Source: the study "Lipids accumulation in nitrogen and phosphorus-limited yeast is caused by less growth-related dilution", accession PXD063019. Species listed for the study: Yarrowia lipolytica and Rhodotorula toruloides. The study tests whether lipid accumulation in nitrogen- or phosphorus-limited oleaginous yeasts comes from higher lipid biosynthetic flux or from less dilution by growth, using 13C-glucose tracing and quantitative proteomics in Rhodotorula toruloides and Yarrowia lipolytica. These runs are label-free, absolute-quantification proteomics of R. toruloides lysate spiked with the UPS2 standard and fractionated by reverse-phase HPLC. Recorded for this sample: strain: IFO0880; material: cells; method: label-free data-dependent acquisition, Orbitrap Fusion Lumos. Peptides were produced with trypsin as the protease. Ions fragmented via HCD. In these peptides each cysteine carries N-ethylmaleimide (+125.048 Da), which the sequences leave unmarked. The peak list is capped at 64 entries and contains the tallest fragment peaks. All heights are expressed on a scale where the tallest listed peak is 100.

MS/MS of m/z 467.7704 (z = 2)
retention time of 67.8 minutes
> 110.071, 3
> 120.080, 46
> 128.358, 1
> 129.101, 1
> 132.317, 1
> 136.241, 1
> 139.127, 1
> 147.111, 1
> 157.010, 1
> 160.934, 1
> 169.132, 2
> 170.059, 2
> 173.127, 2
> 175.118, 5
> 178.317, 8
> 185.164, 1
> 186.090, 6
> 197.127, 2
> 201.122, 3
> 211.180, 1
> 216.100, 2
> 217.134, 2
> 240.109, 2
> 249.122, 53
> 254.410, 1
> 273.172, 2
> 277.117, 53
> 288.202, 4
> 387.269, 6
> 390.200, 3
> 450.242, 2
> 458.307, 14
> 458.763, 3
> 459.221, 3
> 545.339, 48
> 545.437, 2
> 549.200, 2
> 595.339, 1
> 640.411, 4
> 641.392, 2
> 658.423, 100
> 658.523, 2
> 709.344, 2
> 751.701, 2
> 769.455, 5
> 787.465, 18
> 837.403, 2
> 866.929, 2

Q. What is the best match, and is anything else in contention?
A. FELSAVLR
Confidence in the match: 0.99
Other contenders: none

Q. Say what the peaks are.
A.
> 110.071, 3 ?
> 120.080, 46 immonium F
> 128.358, 1 ?
> 129.101, 1 ?
> 132.317, 1 ?
> 136.241, 1 ?
> 139.127, 1 ?
> 147.111, 1 ?
> 157.010, 1 ?
> 160.934, 1 ?
> 169.132, 2 ?
> 170.059, 2 ?
> 173.127, 2 LS-CO internal
> 175.118, 5 y1
> 178.317, 8 ?
> 185.164, 1 ?
> 186.090, 6 ?
> 197.127, 2 ?
> 201.122, 3 LS internal
> 211.180, 1 ?
> 216.100, 2 ?
> 217.134, 2 ?
> 240.109, 2 ?
> 249.122, 53 a2
> 254.410, 1 ?
> 273.172, 2 y5^2
> 277.117, 53 b2
> 288.202, 4 y2
> 387.269, 6 y3
> 390.200, 3 b3
> 450.242, 2 ?
> 458.307, 14 y4
> 458.763, 3 precursor-H2O^2
> 459.221, 3 b4-H2O
> 545.339, 48 y5
> 545.437, 2 ?
> 549.200, 2 ?
> 595.339, 1 ?
> 640.411, 4 y6-H2O
> 641.392, 2 y6-NH3
> 658.423, 100 y6
> 658.523, 2 ?
> 709.344, 2 ?
> 751.701, 2 ?
> 769.455, 5 y7-H2O
> 787.465, 18 y7
> 837.403, 2 ?
> 866.929, 2 ?